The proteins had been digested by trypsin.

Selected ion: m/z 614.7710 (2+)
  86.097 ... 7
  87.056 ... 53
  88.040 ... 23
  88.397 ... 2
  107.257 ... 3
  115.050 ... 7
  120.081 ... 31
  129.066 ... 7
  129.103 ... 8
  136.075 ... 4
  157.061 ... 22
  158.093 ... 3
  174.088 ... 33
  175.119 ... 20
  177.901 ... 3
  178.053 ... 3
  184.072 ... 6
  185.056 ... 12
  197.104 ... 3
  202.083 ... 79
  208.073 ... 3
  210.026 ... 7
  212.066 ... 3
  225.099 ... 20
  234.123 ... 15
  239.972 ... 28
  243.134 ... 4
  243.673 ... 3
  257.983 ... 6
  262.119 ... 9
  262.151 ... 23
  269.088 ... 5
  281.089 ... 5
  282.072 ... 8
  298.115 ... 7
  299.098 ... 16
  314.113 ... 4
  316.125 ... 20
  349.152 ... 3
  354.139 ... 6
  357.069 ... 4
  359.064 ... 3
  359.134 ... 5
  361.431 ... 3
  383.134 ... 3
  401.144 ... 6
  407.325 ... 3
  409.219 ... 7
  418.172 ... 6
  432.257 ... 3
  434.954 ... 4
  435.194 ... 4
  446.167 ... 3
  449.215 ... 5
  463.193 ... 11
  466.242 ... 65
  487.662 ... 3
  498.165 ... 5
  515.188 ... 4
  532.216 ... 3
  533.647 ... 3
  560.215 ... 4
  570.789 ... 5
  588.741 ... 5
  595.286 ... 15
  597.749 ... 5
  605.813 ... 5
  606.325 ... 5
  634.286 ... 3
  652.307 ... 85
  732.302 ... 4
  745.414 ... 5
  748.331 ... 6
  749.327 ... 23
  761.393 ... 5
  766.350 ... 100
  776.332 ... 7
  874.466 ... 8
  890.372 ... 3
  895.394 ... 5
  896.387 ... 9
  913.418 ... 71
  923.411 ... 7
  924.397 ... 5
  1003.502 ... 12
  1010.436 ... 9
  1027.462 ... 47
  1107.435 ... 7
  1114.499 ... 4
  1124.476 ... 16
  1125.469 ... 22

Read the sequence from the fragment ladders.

The precursor is at m/z 614.7710, its charge is 2+, and its neutral mass is 1227.527 Da.

From a start of water plus a proton (19.018), the y ions read from the C-terminal end:
y1 175.119: +156.101 = R
y2 262.151: +87.032 = S
y3 409.219: +147.068 = F
y4 466.242: +57.023 = G
y5 595.286: +129.044 = E
y6 652.307: +57.021 = G
y7 766.350: +114.043 = N
y8 913.418: +147.068 = F
y9 1027.462: +114.044 = N
y10 1114.499: +87.037 = S
Subtracting the last y ion from MH+: 114.04 = N

The b series is read from the N-terminus and starts from a proton (1.007):
b2 202.083: +201.076 = a gap consistent with N + S
b3 316.125: +114.042 = N
b4 463.193: +147.068 = F

Match = NSNFNGEGFSR, mass (calc.) = 1227.527 Da.

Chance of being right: 99%
Annotated peaks:
  175.12 y1
  262.15 y2
  409.22 y3
  466.24 y4
  595.29 y5
  652.31 y6
  766.35 y7
  913.42 y8
  1027.46 y9
  1114.50 y10
  202.08 b2
  316.13 b3
  463.19 b4
  158.09 y1-17
  449.22 y4-17
  749.33 y7-17
  896.39 y8-17
  1010.44 y9-17
  184.07 b2-18
  185.06 b2-17
  298.12 b3-18
  299.10 b3-17
  446.17 b4-17
  560.22 b5-17
  87.06 a1
  174.09 a2
  234.12 int. NF-28
  262.12 int. NF
  349.15 int. SNF
  120.08 imm(F)